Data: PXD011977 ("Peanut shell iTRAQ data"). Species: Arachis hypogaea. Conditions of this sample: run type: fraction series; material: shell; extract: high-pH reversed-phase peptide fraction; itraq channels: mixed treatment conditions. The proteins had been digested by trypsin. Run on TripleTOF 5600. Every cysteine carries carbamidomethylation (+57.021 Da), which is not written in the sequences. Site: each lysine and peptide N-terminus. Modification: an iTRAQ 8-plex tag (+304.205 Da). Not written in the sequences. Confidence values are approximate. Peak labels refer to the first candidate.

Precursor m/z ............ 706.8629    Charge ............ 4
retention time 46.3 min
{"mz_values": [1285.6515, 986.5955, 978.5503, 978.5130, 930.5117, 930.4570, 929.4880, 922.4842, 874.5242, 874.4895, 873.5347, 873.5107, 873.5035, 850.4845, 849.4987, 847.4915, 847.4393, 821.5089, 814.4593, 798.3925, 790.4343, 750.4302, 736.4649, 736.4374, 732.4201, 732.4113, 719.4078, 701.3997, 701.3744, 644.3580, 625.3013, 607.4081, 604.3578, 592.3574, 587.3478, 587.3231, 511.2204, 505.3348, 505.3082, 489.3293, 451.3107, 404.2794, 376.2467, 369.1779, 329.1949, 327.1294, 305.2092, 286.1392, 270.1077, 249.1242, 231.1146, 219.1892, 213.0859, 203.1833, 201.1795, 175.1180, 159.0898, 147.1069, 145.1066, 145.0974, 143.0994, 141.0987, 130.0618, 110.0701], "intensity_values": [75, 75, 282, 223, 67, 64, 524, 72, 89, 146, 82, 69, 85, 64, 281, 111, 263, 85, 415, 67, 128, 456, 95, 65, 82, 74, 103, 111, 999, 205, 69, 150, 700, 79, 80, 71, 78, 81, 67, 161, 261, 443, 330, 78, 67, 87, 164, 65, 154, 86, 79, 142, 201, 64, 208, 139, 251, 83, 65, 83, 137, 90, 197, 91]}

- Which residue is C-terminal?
  R (arginine).

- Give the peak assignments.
  - 175.12: y1 +R
- 587.32: y5
- 644.36: y6 +G
- 701.37: y7 +G
- 814.46: y8 +I
- 929.49: y9 +D
- 1285.65: y12 +ENI
- 404.28: b1 +V
- 505.33: b2 +T
- 592.36: b3 +S
- 750.43: b5 +TG
- 849.50: b6 +V
- 978.55: b7 +E
- 732.42: b5-H2O
- 286.14: internal-GVE

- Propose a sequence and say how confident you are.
  VTSTGVEFEDGIENIDIGGPAMIR [0.99]
Apparently also in the isolation window: ALDWGPSGGPDLIVDDGGDATLLIHEGVK, charge 5, m/z 705.98; its peaks: b2 489.33, b3 604.36, y3 607.41, b4 790.43, y5 873.51, y6 986.60